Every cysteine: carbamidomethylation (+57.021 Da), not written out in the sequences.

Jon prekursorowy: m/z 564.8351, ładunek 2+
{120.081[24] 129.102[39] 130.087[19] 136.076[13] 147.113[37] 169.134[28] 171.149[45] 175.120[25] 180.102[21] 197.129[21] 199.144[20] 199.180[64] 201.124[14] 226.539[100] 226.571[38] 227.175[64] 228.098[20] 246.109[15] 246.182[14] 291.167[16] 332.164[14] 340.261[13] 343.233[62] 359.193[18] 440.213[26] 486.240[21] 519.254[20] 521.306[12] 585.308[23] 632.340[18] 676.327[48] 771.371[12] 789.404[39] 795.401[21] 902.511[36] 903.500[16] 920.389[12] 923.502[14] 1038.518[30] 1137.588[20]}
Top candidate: LLLLGQAESGK - 0.95
Modified residues: none
Chemical formula: C50H89N13O16
Theoretical neutral mass: 1127.6550 Da
Precursor mass error: +0.6 ppm
Explained intensity: 34%
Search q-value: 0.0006
Neutral mass: 1127.656 Da
Residues whose order the peaks leave open: G5-E8, S9-G10
Peak identities:
{120.081[24] [unassigned] 129.102[39] [y1-H2O+] 130.087[19] [y1-NH3+] 136.076[13] [unassigned] 147.113[37] [y1+] 169.134[28] [unassigned] 171.149[45] [unassigned] 175.120[25] [unassigned] 180.102[21] [unassigned] 197.129[21] [unassigned] 199.144[20] [unassigned] 199.180[64] [a2+] 201.124[14] [unassigned] 226.539[100] [unassigned] 226.571[38] [unassigned] 227.175[64] [b2+] 228.098[20] [unassigned] 246.109[15] [unassigned] 246.182[14] [unassigned] 291.167[16] [y3+] 332.164[14] [unassigned] 340.261[13] [b3+] 343.233[62] [unassigned] 359.193[18] [unassigned] 440.213[26] [unassigned] 486.240[21] [unassigned] 519.254[20] [unassigned] 521.306[12] [unassigned] 585.308[23] [unassigned] 632.340[18] [unassigned] 676.327[48] [y7+] 771.371[12] [unassigned] 789.404[39] [y8+] 795.401[21] [unassigned] 902.511[36] [y9+] 903.500[16] [unassigned] 920.389[12] [unassigned] 923.502[14] [unassigned] 1038.518[30] [unassigned] 1137.588[20] [unassigned]}
Probable co-eluting peptide: VVSSAIVDKYIGESAR (3+, m/z 565.31): 175.120 is y1+, 199.144 is b2+, 519.254 is y5+, 632.340 is y6+, 795.401 is y7+, 923.502 is y8+, 1038.518 is y9+, 1137.588 is y10+

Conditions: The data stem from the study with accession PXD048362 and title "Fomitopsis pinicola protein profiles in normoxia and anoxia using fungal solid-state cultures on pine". The biological material was derived from Fomitopsis pinicola. Enzymatic digestion was performed using trypsin. Measurements were performed with Orbitrap Exploris 480 as the instrument.